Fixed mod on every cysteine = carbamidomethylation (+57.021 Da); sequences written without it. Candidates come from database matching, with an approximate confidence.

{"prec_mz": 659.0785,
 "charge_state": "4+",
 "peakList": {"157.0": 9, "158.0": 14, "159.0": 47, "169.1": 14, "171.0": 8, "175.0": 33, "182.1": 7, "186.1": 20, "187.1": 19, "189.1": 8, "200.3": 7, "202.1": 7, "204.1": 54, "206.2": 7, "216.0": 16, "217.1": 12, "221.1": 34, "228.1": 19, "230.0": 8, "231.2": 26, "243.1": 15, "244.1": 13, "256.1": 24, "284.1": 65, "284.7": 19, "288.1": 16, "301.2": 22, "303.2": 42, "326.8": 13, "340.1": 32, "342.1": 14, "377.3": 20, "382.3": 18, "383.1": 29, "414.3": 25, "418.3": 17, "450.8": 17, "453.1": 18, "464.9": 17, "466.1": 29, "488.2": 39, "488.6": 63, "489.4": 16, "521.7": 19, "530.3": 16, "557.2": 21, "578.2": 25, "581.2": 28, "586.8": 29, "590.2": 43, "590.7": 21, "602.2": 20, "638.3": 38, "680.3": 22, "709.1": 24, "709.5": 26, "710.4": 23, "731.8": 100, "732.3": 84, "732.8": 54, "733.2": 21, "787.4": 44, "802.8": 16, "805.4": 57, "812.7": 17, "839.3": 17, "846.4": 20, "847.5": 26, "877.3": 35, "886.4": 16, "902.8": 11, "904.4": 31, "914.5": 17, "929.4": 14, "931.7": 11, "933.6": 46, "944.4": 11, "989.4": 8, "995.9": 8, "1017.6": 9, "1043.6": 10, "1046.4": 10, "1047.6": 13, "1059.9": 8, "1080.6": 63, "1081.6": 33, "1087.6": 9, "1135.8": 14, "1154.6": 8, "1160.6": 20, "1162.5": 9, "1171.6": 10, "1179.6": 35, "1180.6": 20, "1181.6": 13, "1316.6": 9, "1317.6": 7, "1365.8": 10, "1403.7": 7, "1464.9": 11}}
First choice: VKHW[Oxidation]ITFNEPWVFSHAGYDVGK [0.65] or VKH[Oxidation]WITFNEPWVFSHAGYDVGK [0.10] or something unlisted [0.25]
Annotation for the first candidate:
  159.0 imm(W)
  186.1 y2-H2O
  200.3 a2
  204.1 y2
  228.1 b2
  284.1 b4^2
  303.2 y3
  418.3 y4
  464.9 b7^2
  488.6 y13^3
  521.7 b8^2
  581.2 y5 or y11-H2O^2
  590.2 y11^2
  638.3 y6
  680.3 b5
  709.5 y7
  731.8 y13^2
  846.4 y8
  933.6 y9
  989.4 b16-H2O^2
  1080.6 y10
  1081.6 y10 iso1
  1154.6 b9-NH3
  1171.6 b9
  1179.6 y11
  1180.6 y11 iso1
  1365.8 y12

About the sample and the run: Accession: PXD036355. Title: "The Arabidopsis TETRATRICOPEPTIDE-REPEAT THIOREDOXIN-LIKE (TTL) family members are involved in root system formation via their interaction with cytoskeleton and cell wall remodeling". The sample analysed here came from Arabidopsis thaliana. Experimental condition: material: seedlings (2-week-old); extract: anti-GFP immunoprecipitate. The digesting enzyme was trypsin. Measurements were performed with Orbitrap Fusion as the instrument. Fragment m/z values are accurate only to about 0.5.